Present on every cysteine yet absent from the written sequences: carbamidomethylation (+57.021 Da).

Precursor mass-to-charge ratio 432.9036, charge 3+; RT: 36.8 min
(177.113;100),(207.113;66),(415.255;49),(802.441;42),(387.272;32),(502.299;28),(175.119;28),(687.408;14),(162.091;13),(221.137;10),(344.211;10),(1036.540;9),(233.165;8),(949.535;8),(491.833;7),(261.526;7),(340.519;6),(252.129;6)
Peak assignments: 175.119 is y1 +R, 387.272 is y3 +VL, 502.299 is y4 +D, 687.408 is y6 +GK, 344.211 is y6++, 802.441 is y7 +D, 1036.540 is y9 +SF, 233.165 is a2
Suggested sequence: IFSFDGKDVLR
Reliability: confident
PTMs: none | Bonds covered: 6 of 10 | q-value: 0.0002 | Protein match: Collagen alpha-1(XVIII) chain (COL18A1, P39060) | Residues: 1671-1681 | Taxon: Homo sapiens | Neutral mass: 1295.689 Da | Residues whose order the peaks leave open: I1-F2, S3-F4, G6-K7, V9-L10

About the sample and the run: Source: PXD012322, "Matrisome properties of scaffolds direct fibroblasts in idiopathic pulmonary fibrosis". This sample is of Homo sapiens origin. The study compares decellularized lung scaffolds from healthy donors and idiopathic pulmonary fibrosis (IPF) patients for biomechanics and matrisome composition. Healthy primary lung fibroblasts were repopulated onto both scaffold types in heavy SILAC medium and followed for up to 9 days, so newly made (heavy) proteins could be told apart from preexisting scaffold (light) proteins. Conditions of this sample: clinical group: healthy. Proteins were cut into peptides with trypsin. Which instrument and fragmentation? Q Exactive and HCD.